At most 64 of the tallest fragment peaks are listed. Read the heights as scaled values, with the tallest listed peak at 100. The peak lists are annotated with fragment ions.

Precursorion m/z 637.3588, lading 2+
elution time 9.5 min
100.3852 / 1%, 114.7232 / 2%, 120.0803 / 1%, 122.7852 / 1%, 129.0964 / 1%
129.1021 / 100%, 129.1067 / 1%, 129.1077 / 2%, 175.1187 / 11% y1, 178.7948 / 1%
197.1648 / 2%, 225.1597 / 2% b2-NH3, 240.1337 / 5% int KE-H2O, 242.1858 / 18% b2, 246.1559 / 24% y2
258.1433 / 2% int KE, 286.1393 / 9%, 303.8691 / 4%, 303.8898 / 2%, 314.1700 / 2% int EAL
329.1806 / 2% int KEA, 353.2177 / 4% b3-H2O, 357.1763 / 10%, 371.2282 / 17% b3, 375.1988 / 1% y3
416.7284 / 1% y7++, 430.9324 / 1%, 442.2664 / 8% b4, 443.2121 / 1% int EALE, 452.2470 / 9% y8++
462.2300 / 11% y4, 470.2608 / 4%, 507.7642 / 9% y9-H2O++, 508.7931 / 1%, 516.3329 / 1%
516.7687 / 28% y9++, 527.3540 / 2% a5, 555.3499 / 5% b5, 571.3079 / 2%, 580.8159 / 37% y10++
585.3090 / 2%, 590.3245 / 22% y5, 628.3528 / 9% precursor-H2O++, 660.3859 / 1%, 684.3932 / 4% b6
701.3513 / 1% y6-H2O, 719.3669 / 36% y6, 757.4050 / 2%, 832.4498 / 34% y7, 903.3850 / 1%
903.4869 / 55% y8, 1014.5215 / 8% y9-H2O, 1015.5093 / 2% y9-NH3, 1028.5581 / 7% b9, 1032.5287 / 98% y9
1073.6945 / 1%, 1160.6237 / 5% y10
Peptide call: LKEALEKSEAR
Estimated confidence: very high, 99%
Alternatives: n/a
Explained intensity: 76%; Bond coverage: 10 of 10; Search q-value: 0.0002; From protein: Myosin-7 (MYH7, P12883); Position in protein: 859-869; Measured neutral mass: 1272.703 Da; Residues the ladder does not order: none

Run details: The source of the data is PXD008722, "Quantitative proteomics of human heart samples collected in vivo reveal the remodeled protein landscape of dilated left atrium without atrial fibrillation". The sample material stems from Homo sapiens. Recorded for this sample: material: right atrium biopsy; clinical group: mitral valve regurgitation; fraction: 6. Digest: trypsin. Peptides were fragmented with HCD and the spectra were recorded on Q Exactive.